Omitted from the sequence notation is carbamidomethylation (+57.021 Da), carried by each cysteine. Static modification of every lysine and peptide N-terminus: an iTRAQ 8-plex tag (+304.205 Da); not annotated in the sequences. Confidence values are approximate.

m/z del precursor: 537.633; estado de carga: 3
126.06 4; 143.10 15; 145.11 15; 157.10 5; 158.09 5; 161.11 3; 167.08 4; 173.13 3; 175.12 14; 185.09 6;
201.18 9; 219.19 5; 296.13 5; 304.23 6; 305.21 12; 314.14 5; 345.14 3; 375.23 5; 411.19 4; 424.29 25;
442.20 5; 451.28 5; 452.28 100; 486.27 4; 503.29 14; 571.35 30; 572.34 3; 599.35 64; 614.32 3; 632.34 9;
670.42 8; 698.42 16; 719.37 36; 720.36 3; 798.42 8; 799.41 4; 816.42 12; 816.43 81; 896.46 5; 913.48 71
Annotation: 175.12 y1 +R, 375.23 y3 +SL, 503.29 y4 +Q, 632.34 y5 +E, 719.37 y6 +S, 816.42 y7 +P, 913.48 y8 +P, 452.28 b1 +F, 599.35 b2 +F, 698.42 b3 +V, 158.09 y1-NH3, 486.27 y4-NH3, 614.32 y5-H2O, 798.42 y7-H2O, 799.41 y7-NH3, 896.46 y8-NH3, 424.29 a1, 571.35 a2, 670.42 a3, 157.10 int(PS-CO), 167.08 int(PS-H2O), 185.09 int(PS), 296.13 int(PSE-H2O), 314.14 int(PSE), 345.14 int(SEQ), 411.19 int(PPSE), 442.20 int(PSEQ), 305.21 whole tag
Sequences that fit:
1. FFVPPSEQSLR (almost certain, 99%)
PTMs: only the fixed ones
Elemental formula: C68[13C]7H115N18[15N]O20
Calculated monoisotopic mass: 1609.8771 Da
Share of listed intensity explained: 76%
Backbone bonds with an ion: 9 of 10
Precursor neutral mass: 1609.877 Da
Order not shown by the fragments: S9-L10

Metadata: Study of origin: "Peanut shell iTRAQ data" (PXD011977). organism=Arachis hypogaea. Sample conditions: run type: fraction series; material: shell; extract: high-pH reversed-phase peptide fraction; itraq channels: mixed treatment conditions. Peptides were produced with trypsin as the protease. The mass spectrometer used for acquisition was TripleTOF 5600.